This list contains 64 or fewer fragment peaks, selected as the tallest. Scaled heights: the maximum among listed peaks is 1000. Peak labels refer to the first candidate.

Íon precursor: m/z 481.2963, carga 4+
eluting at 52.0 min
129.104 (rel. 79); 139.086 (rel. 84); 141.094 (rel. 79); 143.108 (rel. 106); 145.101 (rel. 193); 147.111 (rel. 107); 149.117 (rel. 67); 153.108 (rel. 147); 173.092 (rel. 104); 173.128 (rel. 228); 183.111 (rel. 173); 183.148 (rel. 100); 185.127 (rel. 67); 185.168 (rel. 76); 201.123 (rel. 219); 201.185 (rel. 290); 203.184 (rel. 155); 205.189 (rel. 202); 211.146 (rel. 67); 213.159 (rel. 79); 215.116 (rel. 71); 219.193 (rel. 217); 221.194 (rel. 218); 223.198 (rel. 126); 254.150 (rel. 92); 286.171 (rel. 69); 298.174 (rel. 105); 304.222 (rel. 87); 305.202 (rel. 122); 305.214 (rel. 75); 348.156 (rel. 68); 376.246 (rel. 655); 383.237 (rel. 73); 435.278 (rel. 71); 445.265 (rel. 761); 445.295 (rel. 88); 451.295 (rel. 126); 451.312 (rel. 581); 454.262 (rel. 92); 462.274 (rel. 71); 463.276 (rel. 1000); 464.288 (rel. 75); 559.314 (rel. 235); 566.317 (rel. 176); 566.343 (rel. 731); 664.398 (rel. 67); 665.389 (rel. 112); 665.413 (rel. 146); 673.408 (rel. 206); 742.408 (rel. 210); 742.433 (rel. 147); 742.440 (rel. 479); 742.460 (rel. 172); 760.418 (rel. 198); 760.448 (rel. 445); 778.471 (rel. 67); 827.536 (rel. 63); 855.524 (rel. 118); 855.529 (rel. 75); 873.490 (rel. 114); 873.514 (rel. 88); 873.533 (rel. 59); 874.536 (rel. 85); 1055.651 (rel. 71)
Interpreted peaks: int(TA) = 173.092, int(LS-CO) = 173.128, int(LS-H2O) = 183.111, int(AL) = 185.127, int(LS) = 201.123, int(IV) = 213.159, int(SPL) = 298.174, b1 = 376.246, a2 = 435.278, b2-H2O = 445.265, y1 = 451.312, b2 = 463.276, y2 = 566.343, y3 = 665.413, b4 = 673.408, b5-H2O = 742.440, b5 = 760.448, b6-H2O = 855.524, b6 = 873.533, b8-H2O = 1055.651
ID: [+304.2054]-ASPLSIVTALVDK[+304.2054]
Match confidence: 99%
Calculated monoisotopic mass: 1921.1709 Da; Intensity explained: 55%; From protein: HotDog ACOT-type domain-containing protein (ACOT9, A0ABI7VY20); Position in protein: 149-161; Organism: Felis catus; Neutral mass: 1921.156 Da

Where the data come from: Source organism: Felis catus. Recorded for this sample: time: 7 days post-infection. The proteins underwent trypsin digestion. Acquisition instrument: TripleTOF 5600.